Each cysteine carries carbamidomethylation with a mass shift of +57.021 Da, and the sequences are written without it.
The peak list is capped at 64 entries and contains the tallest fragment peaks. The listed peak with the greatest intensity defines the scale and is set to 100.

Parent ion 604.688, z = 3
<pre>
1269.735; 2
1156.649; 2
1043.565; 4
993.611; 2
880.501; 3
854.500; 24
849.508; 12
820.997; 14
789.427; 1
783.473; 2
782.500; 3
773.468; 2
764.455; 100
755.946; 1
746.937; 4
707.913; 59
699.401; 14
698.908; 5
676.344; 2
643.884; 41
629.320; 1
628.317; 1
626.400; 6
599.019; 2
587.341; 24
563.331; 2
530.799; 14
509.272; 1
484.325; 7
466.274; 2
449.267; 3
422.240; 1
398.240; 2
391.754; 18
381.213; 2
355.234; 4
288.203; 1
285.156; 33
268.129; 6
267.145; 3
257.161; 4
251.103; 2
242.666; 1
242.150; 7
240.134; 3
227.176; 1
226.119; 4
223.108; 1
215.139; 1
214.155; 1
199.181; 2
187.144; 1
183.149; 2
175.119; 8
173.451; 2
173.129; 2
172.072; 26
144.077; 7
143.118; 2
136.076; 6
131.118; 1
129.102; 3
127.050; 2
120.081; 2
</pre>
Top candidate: NGLLQLLYDRPIQLR, probability 0.99
Modified residues: none; Elemental formula: C82H138N24O22; Monoisotopic mass: 1811.0418 Da; Cleavages seen: 13 of 14; Source protein: Periplasmic protein (SMUL_0228, A0AA86AIX3); Residues: 69-83; Neutral mass: 1811.042 Da
Explained peaks: 136.076 (Y immonium), 144.077 (a2), 172.072 (b2), 175.119 (y1), 199.181 (internal-LL-CO), 214.155 (internal-LQ-CO), 227.176 (internal-LL), 242.150 (internal-LQ), 257.161 (a3), 267.145 (b3-H2O), 268.129 (b3-NH3), 285.156 (b3), 288.203 (y2), 355.234 (internal-LLQ), 381.213 (b4-NH3), 391.754 (y6^2), 398.240 (b4), 449.267 (y7^2), 509.272 (b5-NH3), 530.799 (y8^2), 587.341 (y9^2), 599.019 (precursor-NH3^3), 626.400 (y5), 643.884 (y10^2), 698.908 (b12^2), 699.401 (y11-NH3^2), 707.913 (y11^2), 755.946 (y12-NH3^2), 764.455 (y12^2), 782.500 (y6), 820.997 (y13^2), 849.508 (y14^2), 880.501 (y7-NH3), 1043.565 (y8-NH3), 1156.649 (y9-NH3), 1269.735 (y10-NH3)

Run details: The study's record names Sulfurospirillum multivorans and Sulfurospirillum cavolei NBRC 109482. Sample details: material: cells; extract: crude extract, short SDS gel cleanup. Digested with trypsin. Data were collected with HCD fragmentation on Orbitrap Fusion.